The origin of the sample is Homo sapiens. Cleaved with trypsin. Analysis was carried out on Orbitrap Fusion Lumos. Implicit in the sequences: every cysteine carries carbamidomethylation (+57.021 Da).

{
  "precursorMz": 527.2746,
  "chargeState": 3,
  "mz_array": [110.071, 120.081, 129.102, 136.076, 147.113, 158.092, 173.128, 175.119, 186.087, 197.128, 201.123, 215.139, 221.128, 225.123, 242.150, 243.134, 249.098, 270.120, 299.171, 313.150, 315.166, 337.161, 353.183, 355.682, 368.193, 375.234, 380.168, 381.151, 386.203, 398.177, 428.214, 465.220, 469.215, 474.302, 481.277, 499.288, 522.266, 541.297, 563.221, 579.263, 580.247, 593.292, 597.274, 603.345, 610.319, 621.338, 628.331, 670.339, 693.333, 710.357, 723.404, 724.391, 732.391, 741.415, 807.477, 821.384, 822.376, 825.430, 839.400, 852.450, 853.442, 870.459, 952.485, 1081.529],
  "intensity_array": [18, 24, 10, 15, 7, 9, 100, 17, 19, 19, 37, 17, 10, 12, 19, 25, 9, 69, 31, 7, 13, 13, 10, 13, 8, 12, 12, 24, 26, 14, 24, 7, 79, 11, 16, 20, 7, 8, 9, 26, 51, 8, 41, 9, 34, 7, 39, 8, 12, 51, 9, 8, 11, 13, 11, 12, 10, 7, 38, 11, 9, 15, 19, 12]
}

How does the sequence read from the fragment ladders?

The neutral mass of the precursor (m/z 527.2746, 3+) is 1578.802 Da.

y-ion ladder, read starting at the C-terminus, from H2O plus a proton (19.018):
y2 270.120: +251.102 = a gap that fits H + N (order open)
y3 398.177: +128.057 = Q
y4 469.215: +71.038 = A
y5 597.274: +128.059 = Q
y6 710.357: +113.083 = L/I
y7 839.400: +129.043 = E
y8 952.485: +113.085 = L/I
y9 1081.529: +129.044 = E
From the final y ion to the full peptide (MH+): 498.28 = a gap, left open

The b-ion series, read from the N-terminus, with a start of 1.007 (one proton):
b2 201.123: +200.116 = a gap that fits L/I + S, or T + V (order open)
b3 315.166: +114.043 = N
b4 386.203: +71.037 = A
b5 499.288: +113.085 = L/I
b6 628.331: +129.043 = E
b7 741.415: +113.084 = L/I
b8 870.459: +129.044 = E

Result: [200.116 Da]NALELELQAQ[251.102 Da], incomplete where a mass is shown. Leu and Ile weigh the same, so both are written L.

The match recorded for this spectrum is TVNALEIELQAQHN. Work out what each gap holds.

- TV: calculated 200.116, observed 200.116
- HN: calculated 251.102, observed 251.102
The peptide's calculated mass is 1578.800 Da.

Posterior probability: 99%
Identified fragments: 110.07 = H immonium, 158.09 = internal NA-CO, 173.13 = a2, 186.09 = internal NA, 201.12 = b2, 215.14 = internal LE-CO, 225.12 = internal LE-H2O, 242.15 = internal LQ, 243.13 = internal LE, 270.12 = y2, 299.17 = internal NAL, 315.17 = b3, 337.16 = internal AQH, 355.68 = y6++, 368.19 = b4-H2O, 380.17 = y3-H2O, 381.15 = y3-NH3, 386.20 = b4, 398.18 = y3, 428.21 = internal NALE, 465.22 = internal QAQH, 469.22 = y4, 481.28 = b5-H2O, 499.29 = b5, 580.25 = y5-NH3, 597.27 = y5, 610.32 = b6-H2O, 628.33 = b6, 693.33 = y6-NH3, 710.36 = y6, 723.40 = b7-H2O, 741.42 = b7, 821.38 = y7-H2O, 822.38 = y7-NH3, 839.40 = y7, 852.45 = b8-H2O, 870.46 = b8, 952.49 = y8, 1081.53 = y9